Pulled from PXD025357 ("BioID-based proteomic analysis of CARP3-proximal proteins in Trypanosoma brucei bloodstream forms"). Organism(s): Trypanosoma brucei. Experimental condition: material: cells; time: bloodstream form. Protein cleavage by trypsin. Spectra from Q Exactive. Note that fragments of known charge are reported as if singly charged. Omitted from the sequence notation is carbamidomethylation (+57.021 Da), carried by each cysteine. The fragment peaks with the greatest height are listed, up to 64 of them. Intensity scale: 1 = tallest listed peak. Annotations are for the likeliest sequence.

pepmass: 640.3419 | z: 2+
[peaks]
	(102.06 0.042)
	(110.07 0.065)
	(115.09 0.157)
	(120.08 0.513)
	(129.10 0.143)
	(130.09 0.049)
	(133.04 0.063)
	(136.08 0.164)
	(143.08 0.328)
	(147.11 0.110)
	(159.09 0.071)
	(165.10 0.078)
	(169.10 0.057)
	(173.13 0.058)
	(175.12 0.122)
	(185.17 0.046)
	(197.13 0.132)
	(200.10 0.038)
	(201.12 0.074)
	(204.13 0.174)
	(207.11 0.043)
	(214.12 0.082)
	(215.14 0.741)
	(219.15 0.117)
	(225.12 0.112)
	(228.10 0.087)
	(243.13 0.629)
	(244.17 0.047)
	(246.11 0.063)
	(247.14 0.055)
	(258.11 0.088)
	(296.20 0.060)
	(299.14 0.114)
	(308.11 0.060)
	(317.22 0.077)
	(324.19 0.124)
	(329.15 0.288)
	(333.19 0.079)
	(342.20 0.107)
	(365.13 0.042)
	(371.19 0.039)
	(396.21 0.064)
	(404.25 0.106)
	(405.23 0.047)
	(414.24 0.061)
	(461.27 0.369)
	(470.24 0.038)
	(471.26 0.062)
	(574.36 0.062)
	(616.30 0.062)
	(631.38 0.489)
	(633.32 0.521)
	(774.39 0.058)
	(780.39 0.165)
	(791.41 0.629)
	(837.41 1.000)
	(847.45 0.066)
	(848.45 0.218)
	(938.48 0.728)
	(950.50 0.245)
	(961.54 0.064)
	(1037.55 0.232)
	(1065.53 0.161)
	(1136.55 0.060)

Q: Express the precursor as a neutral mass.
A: 1278.669 Da, calculated as (m/z − 1.00728) × 2.

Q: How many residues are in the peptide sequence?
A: Its length is 12 residues.

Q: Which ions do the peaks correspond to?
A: 147.11 [y1]; 204.13 [y2]; 317.22 [y3]; 404.25 [y4]; 461.27 [y5]; 574.36 [y6]; 631.38 [y7]; 791.41 [y8]; 396.21 [y8^2]; 938.48 [y9]; 1037.55 [y10]; 243.13 [b2]; 342.20 [b3]; 129.10 [y1-18]; 130.09 [y1-17]; 774.39 [y8-17]; 225.12 [b2-18]; 324.19 [b3-18]; 471.26 [b4-18]; 102.06 [a1]; 215.14 [a2]; 173.13 [int(SL-28)]; 201.12 [int(SL)]; 219.15 [int(VF-28)]; 247.14 [int(VF)]; 308.11 [int(FC)]; 365.13 [int(FCG)]; 120.08 [immonium F]; 133.04 [immonium C(cam)]

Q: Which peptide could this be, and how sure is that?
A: {"ELVFCGIGSLGK": "99%"}

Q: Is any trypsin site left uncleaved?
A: No, none.